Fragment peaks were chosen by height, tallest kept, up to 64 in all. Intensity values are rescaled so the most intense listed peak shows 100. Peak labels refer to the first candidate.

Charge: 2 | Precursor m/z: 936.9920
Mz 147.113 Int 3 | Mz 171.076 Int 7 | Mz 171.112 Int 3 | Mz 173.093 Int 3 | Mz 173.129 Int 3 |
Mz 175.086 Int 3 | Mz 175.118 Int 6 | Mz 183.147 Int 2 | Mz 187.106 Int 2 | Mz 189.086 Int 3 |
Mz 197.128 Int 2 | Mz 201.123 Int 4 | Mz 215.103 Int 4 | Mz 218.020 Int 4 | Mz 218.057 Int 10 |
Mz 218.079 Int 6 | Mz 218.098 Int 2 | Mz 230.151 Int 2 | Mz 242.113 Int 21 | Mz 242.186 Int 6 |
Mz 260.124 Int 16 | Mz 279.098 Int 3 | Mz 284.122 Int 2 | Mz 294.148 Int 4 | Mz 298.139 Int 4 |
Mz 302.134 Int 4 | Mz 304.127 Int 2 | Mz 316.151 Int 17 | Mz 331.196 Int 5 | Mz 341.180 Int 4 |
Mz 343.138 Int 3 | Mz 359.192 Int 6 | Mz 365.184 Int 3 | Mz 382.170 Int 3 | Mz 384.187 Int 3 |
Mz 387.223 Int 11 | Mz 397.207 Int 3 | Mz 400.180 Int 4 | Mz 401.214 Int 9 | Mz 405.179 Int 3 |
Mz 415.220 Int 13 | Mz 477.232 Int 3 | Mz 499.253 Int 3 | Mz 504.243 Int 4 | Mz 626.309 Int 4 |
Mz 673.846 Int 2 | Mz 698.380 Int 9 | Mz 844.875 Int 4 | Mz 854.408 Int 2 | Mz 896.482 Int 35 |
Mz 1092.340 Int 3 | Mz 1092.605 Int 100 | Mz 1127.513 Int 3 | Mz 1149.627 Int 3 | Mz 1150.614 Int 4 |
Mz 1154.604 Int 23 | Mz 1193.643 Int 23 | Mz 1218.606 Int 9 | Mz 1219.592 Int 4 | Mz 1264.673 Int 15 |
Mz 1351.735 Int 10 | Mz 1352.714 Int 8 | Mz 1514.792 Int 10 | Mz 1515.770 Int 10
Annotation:
mz,ion
171.076,b2-H2O
171.112,internal AV
173.093,internal TA
173.129,internal SL-CO
175.118,y1
189.086,b2
197.128,internal PV
201.123,internal SL
242.113,b3-H2O
260.124,b3
331.196,a4
341.180,b4-H2O
359.192,b4
384.187,y3-NH3
401.214,y3
504.243,b5-H2O
698.380,y6
896.482,y8
1092.605,y10
1193.643,y11
1264.673,y12
1351.735,y13
1514.792,y14
Call: STAVYSATPVPTPSLPER
Chance of being right: 0.99
PTMs: none
Chemical formula: C83H133N21O28
Cleavages seen: 11 of 17
Protein: Small ribosomal subunit protein mS35 (MRPS35, P82673)
Taxon: Homo sapiens
Measured neutral mass: 1871.969 Da
Residues whose order the peaks leave open: S1-T2, P9-V10, P11-T12, P13-L15, P16-E17

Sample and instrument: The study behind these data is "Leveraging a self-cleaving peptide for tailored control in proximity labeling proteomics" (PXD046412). The analysed material came from Homo sapiens. Conditions of this sample: material: cells; extract: streptavidin pull-down of biotinylated proteins. Digestion was done with trypsin. The mass spectrometer used for acquisition was Q Exactive HF. Multiply charged fragments may be listed at their singly charged m/z, since the data were charge-deconvoluted.